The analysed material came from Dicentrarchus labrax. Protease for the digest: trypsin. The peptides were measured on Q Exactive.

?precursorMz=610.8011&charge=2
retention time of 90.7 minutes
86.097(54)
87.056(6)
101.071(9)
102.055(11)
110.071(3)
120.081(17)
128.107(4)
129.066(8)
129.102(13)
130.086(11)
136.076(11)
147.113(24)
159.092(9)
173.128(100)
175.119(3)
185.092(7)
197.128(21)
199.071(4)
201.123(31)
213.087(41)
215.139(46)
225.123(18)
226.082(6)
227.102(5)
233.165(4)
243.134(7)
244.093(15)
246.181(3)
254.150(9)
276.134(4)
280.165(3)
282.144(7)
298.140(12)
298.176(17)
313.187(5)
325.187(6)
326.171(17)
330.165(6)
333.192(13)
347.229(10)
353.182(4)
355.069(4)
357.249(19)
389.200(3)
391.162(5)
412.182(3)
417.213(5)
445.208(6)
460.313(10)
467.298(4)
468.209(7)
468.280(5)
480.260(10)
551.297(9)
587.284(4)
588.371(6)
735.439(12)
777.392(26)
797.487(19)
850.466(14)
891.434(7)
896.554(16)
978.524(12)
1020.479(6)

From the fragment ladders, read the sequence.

The precursor m/z of 610.8011 at charge 2+ translates to a neutral mass of 1219.588 Da.

The y-ion series, read from the C-terminus, with a start of 19.018 (water plus a proton):
y1 147.113: +128.095 = K
y2 333.192: +186.079 = W
y3 480.260: +147.068 = F
y4 551.297: +71.037 = A
y6 777.392: +226.095 = a gap that may be E + P (this step gives no order)
y7 891.434: +114.042 = N
y8 1020.479: +129.045 = E
From the final y ion to the whole peptide (MH+): 200.12 = a gap that may be L/I + S, or T + V (this step gives no order)

Stepping through the b ions from the N-terminus, beginning from a proton (1.007):
b2 201.123: +200.116 = a gap that may be L/I + S, or T + V (this step gives no order)
b3 330.165: +129.042 = E

What the steps support is [200.116]EN[226.095]AFWK; they leave the rest open.

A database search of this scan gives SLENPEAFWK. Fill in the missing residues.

200.116: SL, 200.116 by calculation
226.095: PE, 226.095 by calculation
The whole peptide comes to 1219.587 Da, against 1219.588 measured.

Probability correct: 99%
Ion assignments: y1 +K 147.113 | y2 +W 333.192 | y3 +F 480.260 | y4 +A 551.297 | y6 +PE 777.392 | y6(2+) 389.200 | y7 +N 891.434 | y8 +E 1020.479 | b2 +SL 201.123 | b3 +E 330.165 | y1-H2O 129.102 | y1-NH3 130.086 | a2 173.128 | internal-PEA 298.140 | internal-NPEA 412.182 | internal-PEAF 445.208 | imm(L/I) 86.097 | imm(N) 87.056 | imm(E) 102.055 | imm(F) 120.081 | imm(W) 159.092